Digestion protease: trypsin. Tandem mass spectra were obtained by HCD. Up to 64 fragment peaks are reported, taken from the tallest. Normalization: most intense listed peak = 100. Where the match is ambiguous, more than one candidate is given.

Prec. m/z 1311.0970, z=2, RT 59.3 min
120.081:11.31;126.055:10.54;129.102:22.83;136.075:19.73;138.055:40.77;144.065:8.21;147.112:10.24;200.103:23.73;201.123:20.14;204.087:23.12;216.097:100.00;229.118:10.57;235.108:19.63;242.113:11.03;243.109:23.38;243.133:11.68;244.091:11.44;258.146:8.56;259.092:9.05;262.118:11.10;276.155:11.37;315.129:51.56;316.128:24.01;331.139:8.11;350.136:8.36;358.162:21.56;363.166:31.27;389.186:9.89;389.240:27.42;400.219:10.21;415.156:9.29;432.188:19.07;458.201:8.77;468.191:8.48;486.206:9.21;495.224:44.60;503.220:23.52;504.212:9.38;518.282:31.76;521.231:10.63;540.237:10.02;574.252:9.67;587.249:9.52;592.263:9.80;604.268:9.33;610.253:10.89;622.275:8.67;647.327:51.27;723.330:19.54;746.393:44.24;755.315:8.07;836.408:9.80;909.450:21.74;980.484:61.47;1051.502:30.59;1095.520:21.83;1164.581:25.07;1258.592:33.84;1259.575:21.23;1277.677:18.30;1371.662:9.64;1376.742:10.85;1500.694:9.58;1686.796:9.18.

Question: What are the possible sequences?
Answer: TNFSATANQWEIYDAYVEELEK
Estimated confidence: high, 90%

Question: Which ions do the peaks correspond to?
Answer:
- 120.081: F immonium
- 129.102: y1-H2O
- 136.075: Y immonium
- 147.112: y1
- 201.123: int(VE-CO)
- 216.097: b2
- 229.118: int(VE)
- 235.108: int(FS)
- 243.109: int(NQ)
- 243.133: int(EI)
- 258.146: y2-H2O
- 259.092: int(EE)
- 262.118: int(NF)
- 276.155: y2
- 316.128: int(WE)
- 350.136: int(YDA)
- 358.162: int(VEE)
- 363.166: b3
- 389.240: y3
- 432.188: b4-H2O
- 503.220: b5-H2O
- 504.212: b5-NH3
- 518.282: y4
- 521.231: b5
- 604.268: b6-H2O
- 622.275: b6
- 647.327: y5
- 746.393: y6
- 909.450: y7
- 980.484: y8
- 1095.520: y9
- 1258.592: y10
- 1371.662: y11
- 1500.694: y12
- 1686.796: y13

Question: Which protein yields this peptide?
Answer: Dynein axonemal intermediate chain 1 (DNAI1, Q9UI46), residues 219 to 240.

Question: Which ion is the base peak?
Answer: m/z 216.097, ion b2, the first 2 residues (TN), charge 1+.

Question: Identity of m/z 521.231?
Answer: The ion b5 accounts for m/z 521.231: the first 5 residues (TNFSA), charge 1+.